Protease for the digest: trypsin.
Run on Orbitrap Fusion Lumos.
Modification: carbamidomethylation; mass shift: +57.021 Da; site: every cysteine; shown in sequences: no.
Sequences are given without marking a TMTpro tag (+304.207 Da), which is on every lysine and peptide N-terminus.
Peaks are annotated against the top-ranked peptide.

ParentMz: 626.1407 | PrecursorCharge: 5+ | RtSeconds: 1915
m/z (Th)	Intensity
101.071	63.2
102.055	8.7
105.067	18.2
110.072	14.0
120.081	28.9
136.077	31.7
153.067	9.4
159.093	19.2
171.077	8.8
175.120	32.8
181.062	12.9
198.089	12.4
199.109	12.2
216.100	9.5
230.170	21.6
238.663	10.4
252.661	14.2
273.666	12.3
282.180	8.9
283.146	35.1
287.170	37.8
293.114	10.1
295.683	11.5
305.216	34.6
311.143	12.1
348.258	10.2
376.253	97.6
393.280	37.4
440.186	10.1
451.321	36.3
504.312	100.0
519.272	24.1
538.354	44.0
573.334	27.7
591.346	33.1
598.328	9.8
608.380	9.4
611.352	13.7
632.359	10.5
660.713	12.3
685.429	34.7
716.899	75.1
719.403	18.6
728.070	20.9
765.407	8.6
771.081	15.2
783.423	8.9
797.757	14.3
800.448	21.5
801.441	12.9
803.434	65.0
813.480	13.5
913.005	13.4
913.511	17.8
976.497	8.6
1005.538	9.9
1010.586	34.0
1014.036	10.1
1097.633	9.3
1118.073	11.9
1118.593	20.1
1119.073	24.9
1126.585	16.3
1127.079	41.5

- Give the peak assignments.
  * 504.31 = b2
* 376.25 = b1
* 716.90 = y12 2+
* 803.43 = y18 3+
* 101.07 = Q immonium
* 305.22 = cleaved tag
* 1010.59 = y9
* 591.35 = b3
* 175.12 = y1
* 573.33 = b3-H2O
* 519.27 = y4
* 800.45 = y7
* 728.07 = y16 3+
* 159.09 = W immonium
* 719.40 = b4
* 771.08 = y17 3+
* 110.07 = H immonium
* 198.09 = int. QS-H2O
* 660.71 = y14 3+
* 632.36 = y5
* 348.26 = a1
* 216.10 = int. QS
* 783.42 = y7-NH3
* 102.06 = E immonium
* 976.50 = int. PESDKD
* 765.41 = y13-H2O 2+

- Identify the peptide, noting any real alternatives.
  * AQSQPESDKDHERPLPALSWAR - 99%